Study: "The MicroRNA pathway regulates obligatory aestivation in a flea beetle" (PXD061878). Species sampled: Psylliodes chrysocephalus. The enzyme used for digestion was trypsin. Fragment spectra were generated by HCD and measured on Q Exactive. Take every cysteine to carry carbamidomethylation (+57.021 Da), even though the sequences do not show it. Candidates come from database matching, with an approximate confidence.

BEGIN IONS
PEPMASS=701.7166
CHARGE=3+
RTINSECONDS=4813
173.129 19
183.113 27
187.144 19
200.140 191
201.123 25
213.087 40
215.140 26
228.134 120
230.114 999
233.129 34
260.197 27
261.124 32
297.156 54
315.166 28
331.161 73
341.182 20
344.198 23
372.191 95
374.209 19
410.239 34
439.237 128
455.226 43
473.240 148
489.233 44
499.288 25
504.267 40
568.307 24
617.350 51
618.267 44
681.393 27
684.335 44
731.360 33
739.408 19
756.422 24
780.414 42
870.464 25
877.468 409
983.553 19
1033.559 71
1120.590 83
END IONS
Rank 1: NLSLASIGNLSGVPYLDELK
Match confidence: 99%
PTMs: none
Chemical formula: C94H155N23O31
Error: +1.0 ppm
Explained intensity: 54%
From protein: Cytochrome b-c1 complex subunit 2, mitochondrial (PSYICH_LOCUS1411, A0A9P0G6Y1)
Position in protein: 423-442
Protein's organism: Psylliodes chrysocephalus
Neutral mass: 2102.128 Da
Explained peaks: 877.47 y7; 200.14 a2; 439.24 y7²⁺; 228.13 b2; 372.19 int SIGN; 1120.59 y10; 1033.56 y9; 297.16 b3-H2O; 617.35 y5; 489.23 int PYLD; 780.41 y6; 504.27 y4; 410.24 b4-H2O; 233.13 int PY-CO; 731.36 int PYLDEL; 261.12 int PY; 315.17 b3; 260.20 y2; 681.39 b7-H2O; 183.11 int LS-H2O; 499.29 b5; 870.46 b9; 201.12 int LS; 568.31 b6-H2O; 756.42 b8; 341.18 int SGVP; 374.21 int PYL; 983.55 b10; 173.13 int LS-CO